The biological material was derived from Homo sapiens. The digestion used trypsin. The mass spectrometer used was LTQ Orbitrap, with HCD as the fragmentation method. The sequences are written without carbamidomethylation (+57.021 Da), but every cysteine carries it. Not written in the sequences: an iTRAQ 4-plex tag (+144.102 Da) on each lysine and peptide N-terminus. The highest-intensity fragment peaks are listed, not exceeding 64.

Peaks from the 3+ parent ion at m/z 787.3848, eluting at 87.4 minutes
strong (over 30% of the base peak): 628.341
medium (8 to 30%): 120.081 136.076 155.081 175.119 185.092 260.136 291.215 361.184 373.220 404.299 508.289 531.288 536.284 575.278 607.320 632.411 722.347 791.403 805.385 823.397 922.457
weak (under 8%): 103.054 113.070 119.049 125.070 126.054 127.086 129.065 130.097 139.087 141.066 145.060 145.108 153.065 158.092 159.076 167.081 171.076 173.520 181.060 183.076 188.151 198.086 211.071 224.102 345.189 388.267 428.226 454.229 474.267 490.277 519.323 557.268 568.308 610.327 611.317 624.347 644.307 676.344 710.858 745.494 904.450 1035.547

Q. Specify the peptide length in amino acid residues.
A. 21 amino acid residues.

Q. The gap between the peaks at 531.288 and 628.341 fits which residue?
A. Gap of 97.053 observed, consistent with residue mass 97.053 for proline (P).

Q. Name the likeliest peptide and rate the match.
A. DLYAN[+0.9840]TVLSGGTTMYPGIADR
Estimated probability: 0.90

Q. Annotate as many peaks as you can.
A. 175.119 -> y1+, 361.184 -> y3+, 474.267 -> y4+, 531.288 -> y5+, 628.341 -> y6+, 791.403 -> y7+, 260.136 -> b1+, 373.220 -> b2+, 536.284 -> b3+, 607.320 -> b4+, 722.347 -> b5+, 823.397 -> b6+, 922.457 -> b7+, 1035.547 -> b8+, 158.092 -> y1-NH3+, 610.327 -> y6-H2O+, 611.317 -> y6-NH3+, 805.385 -> b6-H2O+, 904.450 -> b7-H2O+, 508.289 -> a3+, 127.086 -> internal PG-CO, 141.066 -> internal GT-H2O, 145.060 -> internal SG, 155.081 -> internal PG, 159.076 -> internal GT, 454.229 -> internal PGIAD, 136.076 -> imm(Y), 145.108 -> intact tag

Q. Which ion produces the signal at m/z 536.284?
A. The ion observed at m/z 536.284 is b3+. It represents the first 3 residues (DLY), charge 1+.

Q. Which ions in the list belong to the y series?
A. y1, y3, y4, y5, y6 and y7.